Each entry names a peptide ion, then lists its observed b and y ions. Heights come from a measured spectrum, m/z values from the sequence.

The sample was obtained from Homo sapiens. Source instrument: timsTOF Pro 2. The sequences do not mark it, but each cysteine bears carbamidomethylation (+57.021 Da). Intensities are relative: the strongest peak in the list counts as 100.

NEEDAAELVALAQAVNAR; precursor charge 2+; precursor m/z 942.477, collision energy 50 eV
```text
244.093 : 26 [b2]
360.199 : 43 [y3]
373.135 : 30 [b3]
459.267 : 19 [y4]
488.162 : 57 [b4]
530.305 : 35 [y5]
559.199 : 45 [b5]
630.237 : 27 [b6]
658.363 : 57 [y6]
729.400 : 67 [y7]
759.279 : 62 [b7]
842.484 : 47 [y8]
872.363 : 71 [b8]
913.521 : 100 [y9]
971.432 : 10 [b9]
1012.590 : 95 [y10]
1042.469 : 32 [b10]
1125.674 : 27 [y11]
1155.553 : 12 [b11]
1254.716 : 19 [y12]
1325.754 : 14 [y13]
1396.791 : 17 [y14]
1511.818 : 13 [y15]
1640.860 : 19 [y16]
```

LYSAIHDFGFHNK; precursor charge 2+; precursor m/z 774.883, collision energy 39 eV
```text
261.156 : 47 [y2]
364.187 : 100 [b3]
398.215 : 49 [y3]
435.224 : 32 [b4]
548.308 : 32 [b5]
602.305 : 26 [y5]
685.367 : 32 [b6]
749.373 : 64 [y6]
800.394 : 36 [b7]
864.400 : 26 [y7]
947.462 : 32 [b8]
1001.459 : 49 [y8]
1004.484 : 18 [b9]
1114.543 : 31 [y9]
1151.552 : 36 [b10]
1272.612 : 30 [y11]
1288.611 : 4 [b11]
```

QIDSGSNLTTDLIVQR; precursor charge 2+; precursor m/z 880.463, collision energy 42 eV
```text
303.178 : 46 [y2]
357.177 : 20 [b3]
402.246 : 72 [y3]
444.209 : 21 [b4]
501.230 : 18 [b5]
515.330 : 45 [y4]
588.262 : 34 [b6]
628.414 : 38 [y5]
702.305 : 22 [b7]
743.441 : 28 [y6]
815.389 : 18 [b8]
844.489 : 67 [y7]
916.437 : 17 [b9]
945.536 : 100 [y8]
1058.620 : 14 [y9]
1132.512 : 20 [b11]
1172.663 : 5 [y10]
1245.596 : 16 [b12]
1259.695 : 18 [y11]
1316.717 : 7 [y12]
1403.749 : 10 [y13]
1518.776 : 3 [y14]
```

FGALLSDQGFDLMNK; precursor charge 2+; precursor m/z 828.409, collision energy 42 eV
```text
261.156 : 34 [y2]
276.134 : 62 [b3]
389.218 : 100 [b4]
392.196 : 36 [y3]
502.302 : 19 [b5]
505.280 : 38 [y4]
589.334 : 36 [b6]
620.307 : 36 [y5]
704.361 : 32 [b7]
767.376 : 14 [y6]
824.397 : 36 [y7]
832.420 : 24 [b8]
952.456 : 17 [y8]
1067.483 : 40 [y9]
1151.537 : 24 [b11]
1154.515 : 89 [y10]
1264.621 : 18 [b12]
1267.599 : 15 [y11]
1380.683 : 25 [y12]
1451.720 : 14 [y13]
1508.741 : 14 [y14]
```

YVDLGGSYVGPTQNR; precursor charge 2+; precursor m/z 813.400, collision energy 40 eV
```text
263.139 : 35 [b2]
289.162 : 35 [y2]
378.166 : 32 [b3]
417.220 : 32 [y3]
491.250 : 35 [b4]
518.268 : 35 [y4]
548.271 : 18 [b5]
605.293 : 35 [b6]
615.321 : 28 [y5]
672.342 : 100 [y6]
692.325 : 22 [b7]
771.411 : 62 [y7]
855.388 : 37 [b8]
934.474 : 35 [y8]
954.457 : 30 [b9]
1011.478 : 16 [b10]
1021.506 : 33 [y9]
1078.528 : 8 [y10]
1135.549 : 28 [y11]
1248.633 : 24 [y12]
1363.660 : 33 [y13]
1451.680 : 28 [b14]
```

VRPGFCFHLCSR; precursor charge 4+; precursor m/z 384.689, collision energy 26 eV
```text
336.666 : 100 [y5++]
410.200 : 75 [y6++]
410.251 : 39 [b4]
422.182 : 37 [y3]
490.215 : 67 [y7++]
535.266 : 41 [y4]
557.319 : 35 [b5]
592.260 : 67 [y9++]
640.787 : 59 [y10++]
672.325 : 61 [y5]
717.350 : 50 [b6]
819.393 : 47 [y6]
979.424 : 14 [y7]
1183.514 : 56 [y9]
```

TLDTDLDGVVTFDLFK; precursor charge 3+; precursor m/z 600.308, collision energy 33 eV
```text
294.181 : 29 [y2]
330.166 : 22 [b3]
407.265 : 22 [y3]
431.214 : 25 [b4]
522.292 : 10 [y4]
546.241 : 32 [b5]
659.325 : 24 [b6]
669.361 : 25 [y5]
770.408 : 100 [y6]
774.352 : 21 [b7]
831.373 : 15 [b8]
869.477 : 37 [y7]
930.441 : 10 [b9]
968.545 : 13 [y8]
1025.567 : 13 [y9]
1140.594 : 14 [y10]
```

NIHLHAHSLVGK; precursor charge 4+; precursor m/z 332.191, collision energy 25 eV
```text
204.134 : 84 [y2]
303.203 : 70 [y3]
356.211 : 90 [y7++]
412.220 : 100 [b7++]
424.741 : 93 [y8++]
478.277 : 94 [b4]
503.319 : 62 [y5]
512.278 : 67 [b9++]
615.336 : 39 [b5]
640.378 : 36 [y6]
686.373 : 61 [b6]
711.415 : 60 [y7]
848.474 : 48 [y8]
910.464 : 52 [b8]
```

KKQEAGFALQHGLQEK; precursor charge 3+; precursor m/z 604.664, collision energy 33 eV
```text
420.222 : 59 [y7++]
514.298 : 43 [b4]
517.298 : 100 [y4]
574.320 : 22 [y5]
585.336 : 23 [b5]
619.836 : 43 [b11++]
642.357 : 23 [b6]
711.378 : 35 [y6]
714.367 : 43 [y13++]
768.918 : 59 [b14++]
778.397 : 46 [y14++]
789.425 : 66 [b7]
833.439 : 35 [b15++]
839.437 : 30 [y7]
842.444 : 21 [y15++]
860.462 : 35 [b8]
952.521 : 29 [y8]
973.547 : 67 [b9]
1023.558 : 36 [y9]
1227.648 : 31 [y11]
1665.871 : 5 [b15]
```

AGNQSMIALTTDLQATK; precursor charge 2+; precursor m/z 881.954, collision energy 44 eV
```text
243.109 : 65 [b3]
319.198 : 33 [y3]
371.167 : 59 [b4]
447.256 : 36 [y4]
458.199 : 58 [b5]
560.340 : 27 [y5]
589.240 : 38 [b6]
675.367 : 30 [y6]
702.324 : 97 [b7]
773.361 : 24 [b8]
776.415 : 57 [y7]
877.463 : 46 [y8]
886.445 : 34 [b9]
987.493 : 33 [b10]
990.547 : 42 [y9]
1061.584 : 100 [y10]
1174.668 : 8 [y11]
1203.567 : 24 [b12]
1305.708 : 16 [y12]
1316.651 : 21 [b13]
1392.740 : 28 [y13]
1444.710 : 7 [b14]
```

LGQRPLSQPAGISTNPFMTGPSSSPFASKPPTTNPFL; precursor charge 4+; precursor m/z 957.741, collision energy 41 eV
```text
376.223 : 71 [y3]
490.266 : 92 [y4]
609.851 : 50 [b12++]
665.409 : 31 [b6]
703.891 : 73 [b14++]
708.880 : 100 [y13++]
880.500 : 67 [b8]
886.467 : 44 [y8]
966.989 : 64 [y19++]
1027.528 : 54 [b20++]
1032.509 : 69 [y20++]
1048.590 : 32 [b10]
1163.086 : 68 [b23++]
1218.695 : 48 [b12]
1305.727 : 32 [b13]
1362.173 : 43 [y26++]
1406.775 : 38 [b14]
```

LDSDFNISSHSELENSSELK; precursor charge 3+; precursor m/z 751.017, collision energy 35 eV
```text
389.239 : 95 [y3]
431.177 : 32 [b4]
578.246 : 72 [b5]
780.381 : 56 [y14++]
806.389 : 57 [y7]
837.402 : 62 [y15++]
910.937 : 56 [y16++]
919.473 : 22 [y8]
996.427 : 72 [b18++]
1011.966 : 100 [y18++]
1069.480 : 77 [y19++]
1135.548 : 10 [y10]
```

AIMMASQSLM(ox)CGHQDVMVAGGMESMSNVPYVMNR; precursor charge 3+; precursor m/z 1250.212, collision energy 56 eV
```text
289.162 : 60 [y2]
420.202 : 63 [y3]
447.209 : 67 [b4]
519.271 : 66 [y4]
682.334 : 53 [y5]
779.387 : 100 [y6]
820.369 : 63 [b8]
839.346 : 47 [b15++]
871.887 : 81 [y16++]
878.455 : 16 [y7]
888.880 : 93 [b16++]
954.401 : 67 [b17++]
1079.530 : 61 [y9]
1080.489 : 44 [b10]
1210.571 : 31 [y10]
1226.516 : 51 [b23++]
1297.603 : 7 [y11]
1426.645 : 33 [y12]
1465.133 : 91 [y26++]
1485.624 : 91 [b28++]
1615.682 : 40 [b30++]
```

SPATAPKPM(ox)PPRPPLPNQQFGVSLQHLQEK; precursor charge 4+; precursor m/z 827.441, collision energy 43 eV
```text
357.177 : 100 [b4]
777.927 : 11 [b15++]
782.416 : 41 [y6]
876.955 : 11 [y15++]
895.500 : 45 [y7]
982.532 : 26 [y8]
1138.621 : 59 [y10]
1655.850 : 11 [y14]
```